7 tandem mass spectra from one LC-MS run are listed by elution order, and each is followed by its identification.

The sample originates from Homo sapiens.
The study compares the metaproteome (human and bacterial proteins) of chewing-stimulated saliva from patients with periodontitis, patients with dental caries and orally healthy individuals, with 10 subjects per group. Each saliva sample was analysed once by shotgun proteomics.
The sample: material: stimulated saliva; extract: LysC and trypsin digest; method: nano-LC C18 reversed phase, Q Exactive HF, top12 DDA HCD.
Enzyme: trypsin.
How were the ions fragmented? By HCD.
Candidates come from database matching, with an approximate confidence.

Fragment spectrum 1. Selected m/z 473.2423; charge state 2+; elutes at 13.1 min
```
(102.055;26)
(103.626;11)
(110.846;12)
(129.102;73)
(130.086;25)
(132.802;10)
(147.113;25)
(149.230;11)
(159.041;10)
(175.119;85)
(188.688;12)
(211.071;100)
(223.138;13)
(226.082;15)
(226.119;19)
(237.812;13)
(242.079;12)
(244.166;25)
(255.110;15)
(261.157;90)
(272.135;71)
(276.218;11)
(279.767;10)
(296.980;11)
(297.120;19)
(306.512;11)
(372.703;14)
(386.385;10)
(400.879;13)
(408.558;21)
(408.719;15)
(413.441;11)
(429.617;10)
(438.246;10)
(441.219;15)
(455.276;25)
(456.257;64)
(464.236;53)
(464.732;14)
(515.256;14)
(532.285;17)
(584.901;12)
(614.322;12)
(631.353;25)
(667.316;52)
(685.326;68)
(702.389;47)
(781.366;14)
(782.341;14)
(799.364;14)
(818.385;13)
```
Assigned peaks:
m/z 102.055: a1
m/z 129.102: y1-H2O
m/z 130.086: y1-NH3
m/z 147.113: y1
m/z 226.082: b2-H2O
m/z 261.157: y2
m/z 272.135: internal RD
m/z 297.120: b3-H2O
m/z 408.719: y7(2+)
m/z 464.236: prec-H2O(2+)
m/z 464.732: prec-NH3(2+)
m/z 515.256: y4-NH3
m/z 532.285: y4
m/z 614.322: y5-NH3
m/z 631.353: y5
m/z 667.316: b6-H2O
m/z 685.326: b6
m/z 702.389: y6
m/z 781.366: b7-H2O
m/z 782.341: b7-NH3
m/z 799.364: b7
ID: ENAVRDNK (99%)
Elemental formula: C37H64N14O15
Matched intensity: 53%
Backbone bonds with an ion: 6 of 7
Protein match: Trichohyalin (TCHH, Q07283)

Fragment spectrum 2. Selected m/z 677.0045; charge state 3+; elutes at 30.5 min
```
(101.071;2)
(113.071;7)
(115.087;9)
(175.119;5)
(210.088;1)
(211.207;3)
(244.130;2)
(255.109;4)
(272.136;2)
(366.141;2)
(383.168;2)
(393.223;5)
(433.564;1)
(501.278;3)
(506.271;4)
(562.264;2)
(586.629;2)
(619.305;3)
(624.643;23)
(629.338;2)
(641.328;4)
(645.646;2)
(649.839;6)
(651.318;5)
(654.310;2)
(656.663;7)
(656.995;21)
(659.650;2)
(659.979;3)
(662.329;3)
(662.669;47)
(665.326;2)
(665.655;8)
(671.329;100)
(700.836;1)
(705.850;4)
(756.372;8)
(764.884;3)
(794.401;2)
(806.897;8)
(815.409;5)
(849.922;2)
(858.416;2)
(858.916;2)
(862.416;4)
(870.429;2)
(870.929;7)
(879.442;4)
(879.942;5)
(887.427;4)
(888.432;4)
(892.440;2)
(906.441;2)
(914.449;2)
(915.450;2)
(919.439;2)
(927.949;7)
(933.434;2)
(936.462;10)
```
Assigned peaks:
m/z 101.071: imm(Q)
m/z 175.119: y1
m/z 255.109: b2-NH3
m/z 272.136: b2
m/z 383.168: b3-NH3
m/z 393.223: y6(2+)
m/z 501.278: y4
m/z 506.271: y8(2+)
m/z 586.629: y14(3+)
m/z 629.338: y5
m/z 641.328: y10-NH3(2+)
m/z 649.839: y10(2+)
m/z 671.329: prec-NH3(3+)
m/z 700.836: b11(2+)
m/z 705.850: y11-NH3(2+)
m/z 756.372: y12-NH3(2+)
m/z 764.884: y12(2+)
m/z 806.897: y13-NH3(2+)
m/z 815.409: y13(2+)
m/z 870.429: y14-H2O(2+)
m/z 870.929: y14-NH3(2+)
m/z 879.442: y14(2+)
m/z 879.942: y14(2+) M+1
m/z 919.439: b15-NH3(2+)
m/z 927.949: b15(2+)
ID: RN(+0.98)QTTEMRPERQPQTR (95%)
Elemental formula: C80H137N31O29S
Matched intensity: 50%
Backbone bonds with an ion: 9 of 15
Protein match: Cornulin (CRNN, Q9UBG3)

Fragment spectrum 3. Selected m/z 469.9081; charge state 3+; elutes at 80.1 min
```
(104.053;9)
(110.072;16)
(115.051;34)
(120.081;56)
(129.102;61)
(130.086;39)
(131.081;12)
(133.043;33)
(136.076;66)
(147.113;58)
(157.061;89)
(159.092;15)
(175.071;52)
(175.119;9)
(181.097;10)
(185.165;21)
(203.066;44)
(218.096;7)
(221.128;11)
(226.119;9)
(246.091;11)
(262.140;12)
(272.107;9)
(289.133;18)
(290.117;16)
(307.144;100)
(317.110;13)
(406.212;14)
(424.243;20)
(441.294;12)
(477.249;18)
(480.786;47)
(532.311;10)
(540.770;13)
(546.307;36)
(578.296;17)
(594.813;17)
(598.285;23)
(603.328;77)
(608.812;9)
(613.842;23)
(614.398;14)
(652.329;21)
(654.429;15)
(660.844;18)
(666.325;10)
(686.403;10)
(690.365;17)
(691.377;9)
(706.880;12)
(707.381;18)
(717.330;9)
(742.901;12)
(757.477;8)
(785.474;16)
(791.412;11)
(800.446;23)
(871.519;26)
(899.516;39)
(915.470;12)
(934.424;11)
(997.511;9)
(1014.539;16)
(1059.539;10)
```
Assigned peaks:
m/z 104.053: imm(M)
m/z 129.102: y1-H2O
m/z 130.086: y1-NH3
m/z 133.043: imm(C(cam))
m/z 147.113: y1
m/z 175.071: a2
m/z 203.066: b2
m/z 218.096: internal NM-CO
m/z 246.091: internal NM
m/z 289.133: y2-H2O
m/z 290.117: y2-NH3
m/z 307.144: y2
m/z 317.110: b3
m/z 406.212: y3
m/z 424.243: y7(2+)
m/z 477.249: y4
m/z 480.786: y8(2+)
m/z 546.307: y9(2+)
m/z 578.296: y5
m/z 594.813: y10-NH3(2+)
m/z 603.328: y10(2+)
m/z 652.329: y11-NH3(2+)
m/z 660.844: y11(2+)
m/z 691.377: y6
m/z 717.330: b6
ID: SDNMIRITAVC(+57.02)K (99%)
Elemental formula: C57H102N18O19S2
Matched intensity: 50%
Backbone bonds with an ion: 11 of 11
Protein match: Protein-glutamine gamma-glutamyltransferase E (TGM3, Q08188)

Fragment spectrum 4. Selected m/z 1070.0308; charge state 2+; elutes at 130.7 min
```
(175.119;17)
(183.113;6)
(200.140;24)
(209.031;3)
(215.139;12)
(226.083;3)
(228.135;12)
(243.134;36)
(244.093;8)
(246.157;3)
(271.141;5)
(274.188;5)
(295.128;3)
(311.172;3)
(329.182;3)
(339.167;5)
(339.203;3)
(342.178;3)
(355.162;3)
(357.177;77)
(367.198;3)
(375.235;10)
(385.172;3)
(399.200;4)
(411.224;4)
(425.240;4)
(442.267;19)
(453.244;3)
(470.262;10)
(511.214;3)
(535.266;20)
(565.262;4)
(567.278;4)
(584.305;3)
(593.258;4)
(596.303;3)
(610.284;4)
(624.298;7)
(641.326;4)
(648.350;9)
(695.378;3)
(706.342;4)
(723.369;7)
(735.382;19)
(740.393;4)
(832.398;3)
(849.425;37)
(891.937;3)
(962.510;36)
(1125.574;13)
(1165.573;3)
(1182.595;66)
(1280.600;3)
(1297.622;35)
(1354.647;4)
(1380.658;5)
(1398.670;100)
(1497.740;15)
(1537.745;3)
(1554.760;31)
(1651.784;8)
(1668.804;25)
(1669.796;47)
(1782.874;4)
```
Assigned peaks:
m/z 175.119: y1
m/z 200.140: internal NI-CO
m/z 215.139: a2
m/z 226.083: internal EN-H2O
m/z 228.135: internal NI
m/z 243.134: b2
m/z 244.093: internal EN
m/z 271.141: internal NGV
m/z 274.188: y2
m/z 329.182: a3
m/z 339.167: b3-H2O
m/z 342.178: internal NIN
m/z 357.177: b3
m/z 375.235: y3
m/z 399.200: internal NING
m/z 442.267: a4
m/z 470.262: b4
m/z 535.266: y4
m/z 567.278: b5-NH3
m/z 584.305: b5
m/z 624.298: b6-NH3
m/z 641.326: b6
m/z 648.350: y5
m/z 723.369: b7-NH3
m/z 735.382: y6
m/z 740.393: b7
m/z 832.398: y7-NH3
m/z 849.425: y7
m/z 962.510: y8
m/z 1125.574: y9
m/z 1165.573: y10-NH3
m/z 1182.595: y10
m/z 1280.600: y11-NH3
m/z 1297.622: y11
m/z 1380.658: y12-H2O
m/z 1398.670: y12
m/z 1497.740: y13
m/z 1537.745: y14-NH3
m/z 1554.760: y14
m/z 1651.784: y15-NH3
m/z 1668.804: y15
m/z 1669.796: y15 M+1
ID: LENINGVTDGYLNSLC(+57.02)TVR as its M+1 isotope (90%)
Elemental formula: C90H148N26O32S
Matched intensity: 91%
Backbone bonds with an ion: 17 of 18
Protein match: Desmoplakin (DSP, P15924)

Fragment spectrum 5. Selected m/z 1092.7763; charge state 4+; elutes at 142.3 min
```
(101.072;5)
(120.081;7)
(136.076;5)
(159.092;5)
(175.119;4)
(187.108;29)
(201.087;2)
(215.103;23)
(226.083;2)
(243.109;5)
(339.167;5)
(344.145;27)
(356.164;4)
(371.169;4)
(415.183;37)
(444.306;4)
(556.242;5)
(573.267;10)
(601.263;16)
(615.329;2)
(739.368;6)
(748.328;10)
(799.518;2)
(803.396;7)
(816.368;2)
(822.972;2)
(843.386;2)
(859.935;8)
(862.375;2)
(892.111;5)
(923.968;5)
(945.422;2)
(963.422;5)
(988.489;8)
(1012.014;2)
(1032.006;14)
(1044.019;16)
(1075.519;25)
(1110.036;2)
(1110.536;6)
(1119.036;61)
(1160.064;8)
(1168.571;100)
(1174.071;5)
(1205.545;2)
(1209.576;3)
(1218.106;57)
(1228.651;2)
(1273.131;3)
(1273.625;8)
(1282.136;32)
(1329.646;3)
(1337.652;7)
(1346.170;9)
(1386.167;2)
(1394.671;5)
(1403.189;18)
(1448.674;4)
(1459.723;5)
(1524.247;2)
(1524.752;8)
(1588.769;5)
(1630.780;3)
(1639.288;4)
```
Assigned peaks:
m/z 101.072: imm(Q)
m/z 120.081: imm(F)
m/z 159.092: imm(W)
m/z 175.119: y1
m/z 187.108: a2
m/z 201.087: internal EA
m/z 215.103: b2
m/z 243.109: internal NQ
m/z 344.145: b3
m/z 371.169: internal NQQ
m/z 415.183: b4
m/z 444.306: y3
m/z 573.267: a5
m/z 601.263: b5
m/z 739.368: y11(2+)
m/z 748.328: b6
m/z 799.518: y6
m/z 803.396: y12(2+)
m/z 859.935: y13(2+)
m/z 862.375: b7
m/z 923.968: y14(2+)
m/z 963.422: b8
m/z 988.489: y15(2+)
m/z 1032.006: y16(2+)
m/z 1075.519: y17(2+)
m/z 1110.036: y18-H2O(2+)
m/z 1119.036: y18(2+)
m/z 1160.064: y19-NH3(2+)
m/z 1168.571: y19(2+)
m/z 1218.106: y20(2+)
m/z 1273.131: y21-H2O(2+)
m/z 1273.625: y21-NH3(2+)
m/z 1282.136: y21(2+)
m/z 1337.652: y22-NH3(2+)
m/z 1346.170: y22(2+)
m/z 1394.671: y23-NH3(2+)
m/z 1403.189: y23(2+)
m/z 1459.723: y24(2+)
m/z 1524.247: y25(2+)
m/z 1524.752: y25(2+) M+1
m/z 1588.769: y26(2+)
m/z 1630.780: y27-NH3(2+)
m/z 1639.288: y27(2+)
ID: DVEAWFNTQTEELNQQVVSSSEQLQC(+57.02)C(+57.02)QTEIIELRR (99%)
Elemental formula: C183H291N53O67S2
Matched intensity: 88%
Backbone bonds with an ion: 27 of 35
Protein match: Keratin, type I cuticular Ha6 (KRT36, O76013)

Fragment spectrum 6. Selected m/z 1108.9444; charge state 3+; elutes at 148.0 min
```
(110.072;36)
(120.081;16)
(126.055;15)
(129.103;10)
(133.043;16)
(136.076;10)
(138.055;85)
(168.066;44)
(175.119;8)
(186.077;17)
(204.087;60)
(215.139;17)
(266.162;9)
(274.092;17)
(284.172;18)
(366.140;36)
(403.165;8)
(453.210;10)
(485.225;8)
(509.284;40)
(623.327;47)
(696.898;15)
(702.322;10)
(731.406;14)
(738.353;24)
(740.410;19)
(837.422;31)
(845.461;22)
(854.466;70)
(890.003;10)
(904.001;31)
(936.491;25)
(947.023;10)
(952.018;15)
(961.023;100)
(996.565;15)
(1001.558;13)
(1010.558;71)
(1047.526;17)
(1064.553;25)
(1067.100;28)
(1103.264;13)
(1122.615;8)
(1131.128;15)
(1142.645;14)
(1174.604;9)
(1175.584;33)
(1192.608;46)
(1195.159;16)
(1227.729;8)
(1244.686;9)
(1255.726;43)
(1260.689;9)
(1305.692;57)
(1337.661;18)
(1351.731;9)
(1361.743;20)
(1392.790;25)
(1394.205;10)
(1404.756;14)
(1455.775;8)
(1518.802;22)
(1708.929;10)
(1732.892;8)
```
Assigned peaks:
m/z 110.072: imm(H)
m/z 120.081: imm(F)
m/z 129.103: y1-H2O
m/z 133.043: imm(C(cam))
m/z 215.139: a2
m/z 266.162: y2-H2O
m/z 284.172: y2
m/z 403.165: b3
m/z 453.210: internal HSLD
m/z 509.284: y4
m/z 623.327: y5
m/z 696.898: b11(2+)
m/z 731.406: b12-H2O(2+)
m/z 738.353: y6
m/z 740.410: b12(2+)
m/z 837.422: y7
m/z 845.461: b14-H2O(2+)
m/z 854.466: b14(2+)
m/z 904.001: b15(2+)
m/z 936.491: y8
m/z 952.018: b16-H2O(2+)
m/z 961.023: b16(2+)
m/z 1001.558: b17-H2O(2+)
m/z 1010.558: b17(2+)
m/z 1047.526: y9-NH3
m/z 1064.553: y9
m/z 1067.100: b18(2+)
m/z 1103.264: prec-NH3(3+)
m/z 1122.615: b19-NH3(2+)
m/z 1131.128: b19(2+)
m/z 1142.645: b9
m/z 1174.604: y10-H2O
m/z 1175.584: y10-NH3
m/z 1192.608: y10
m/z 1195.159: b20(2+)
m/z 1227.729: a10
m/z 1244.686: b21(2+)
m/z 1255.726: b10
m/z 1305.692: y11
m/z 1351.731: b23(2+)
m/z 1392.790: b11
m/z 1404.756: y12
m/z 1518.802: y13
m/z 1732.892: y15
ID: EIC(+57.02)PLIRIFIHSLDVNVIQQVVDNPQHK (90%)
Elemental formula: C149H242N42O42S
Matched intensity: 72%
Backbone bonds with an ion: 18 of 27
Protein match: BPI fold-containing family A member 2 (BPIFA2, Q96DR5)

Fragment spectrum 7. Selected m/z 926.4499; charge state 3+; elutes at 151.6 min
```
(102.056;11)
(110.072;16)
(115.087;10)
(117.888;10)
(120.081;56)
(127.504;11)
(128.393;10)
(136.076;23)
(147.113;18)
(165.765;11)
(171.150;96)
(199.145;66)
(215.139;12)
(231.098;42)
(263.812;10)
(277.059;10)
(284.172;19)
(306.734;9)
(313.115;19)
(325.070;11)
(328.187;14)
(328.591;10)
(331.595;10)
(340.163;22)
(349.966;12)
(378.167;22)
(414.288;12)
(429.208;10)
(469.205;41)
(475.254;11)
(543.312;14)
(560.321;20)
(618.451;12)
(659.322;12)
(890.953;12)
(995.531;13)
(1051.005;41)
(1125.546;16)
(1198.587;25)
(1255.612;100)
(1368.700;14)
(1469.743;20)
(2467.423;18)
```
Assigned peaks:
m/z 102.056: imm(E)
m/z 110.072: imm(H)
m/z 120.081: imm(F)
m/z 136.076: imm(Y)
m/z 147.113: y1
m/z 171.150: a2
m/z 199.145: b2
m/z 215.139: internal TL
m/z 284.172: y2
m/z 328.187: b3
m/z 340.163: internal PNQ
m/z 469.205: internal PNQE
m/z 560.321: y4
m/z 1051.005: y17(2+)
m/z 1198.587: y9
m/z 1255.612: y10
m/z 1368.700: y11
m/z 1469.743: y12
ID: VVESNFPNQEYTLGSEFQFYLHK as its M+1 isotope (90%)
Elemental formula: C129H182N30O39
Matched intensity: 65%
Backbone bonds with an ion: 10 of 22
Protein match: Carbonic anhydrase 6 (CA6, P23280)